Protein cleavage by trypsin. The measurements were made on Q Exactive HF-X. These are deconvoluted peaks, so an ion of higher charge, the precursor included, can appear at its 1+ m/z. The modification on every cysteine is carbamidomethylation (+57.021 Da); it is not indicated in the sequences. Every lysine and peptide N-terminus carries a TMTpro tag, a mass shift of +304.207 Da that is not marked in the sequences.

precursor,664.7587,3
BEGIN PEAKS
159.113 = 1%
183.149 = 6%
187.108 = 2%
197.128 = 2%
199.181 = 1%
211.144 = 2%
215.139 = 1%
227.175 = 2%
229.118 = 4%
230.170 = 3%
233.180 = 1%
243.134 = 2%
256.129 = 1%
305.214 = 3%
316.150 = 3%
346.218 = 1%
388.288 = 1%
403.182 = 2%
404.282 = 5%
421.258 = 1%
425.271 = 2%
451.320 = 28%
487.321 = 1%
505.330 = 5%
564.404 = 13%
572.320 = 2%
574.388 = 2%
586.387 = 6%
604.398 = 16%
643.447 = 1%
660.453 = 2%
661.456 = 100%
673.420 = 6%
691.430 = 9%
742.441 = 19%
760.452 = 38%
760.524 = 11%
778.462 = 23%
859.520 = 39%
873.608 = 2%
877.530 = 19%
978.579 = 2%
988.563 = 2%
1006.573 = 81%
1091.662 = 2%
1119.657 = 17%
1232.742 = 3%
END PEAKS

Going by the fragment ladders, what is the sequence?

Neutral mass 1991.254 Da (precursor m/z 664.7587, 3+).

y-ion series, C-terminus onward, starting at 19.018 (water plus a proton):
y1 451.320: +432.302 = K(+304.21)
y2 564.404: +113.084 = L/I
y3 661.456: +97.052 = P
y4 760.524: +99.068 = V
y5 873.608: +113.084 = L/I
The last y ion falls 1118.65 short of MH+, which corresponds to an unassigned stretch

The b series goes from the N-terminus, and its starting value is a proton (1.007):
b1 404.282: +403.275 = V with the terminal +304.21
b2 505.330: +101.048 = T
b3 604.398: +99.068 = V
b4 691.430: +87.032 = S
b5 778.462: +87.032 = S
b6 877.530: +99.068 = V
b7 1006.573: +129.043 = E
b8 1119.657: +113.084 = L/I
b9 1232.742: +113.085 = L/I

The peptide comes out as VTVSSVEIIVPLK, calculated mass 1991.253 Da. The ladders do not distinguish L from I.

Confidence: 99%
Ion assignments:
m/z 159.113: VS-CO internal
m/z 183.149: PL-CO internal
m/z 187.108: VS internal
m/z 197.128: VP internal
m/z 199.181: II-CO internal
m/z 211.144: PL internal
m/z 215.139: EI-CO internal
m/z 227.175: II internal
m/z 229.118: VE internal
m/z 243.134: EI internal
m/z 305.214: intact tag
m/z 316.150: SVE internal
m/z 403.182: SSVE internal
m/z 404.282: b1
m/z 451.320: y1
m/z 487.321: b2-H2O
m/z 505.330: b2
m/z 564.404: y2
m/z 586.387: b3-H2O
m/z 604.398: b3
m/z 643.447: y3-H2O
m/z 661.456: y3
m/z 673.420: b4-H2O
m/z 691.430: b4
m/z 760.452: b5-H2O
m/z 760.524: y4
m/z 778.462: b5
m/z 859.520: b6-H2O
m/z 873.608: y5
m/z 877.530: b6
m/z 978.579: a7
m/z 988.563: b7-H2O
m/z 1006.573: b7
m/z 1091.662: a8
m/z 1119.657: b8
m/z 1232.742: b9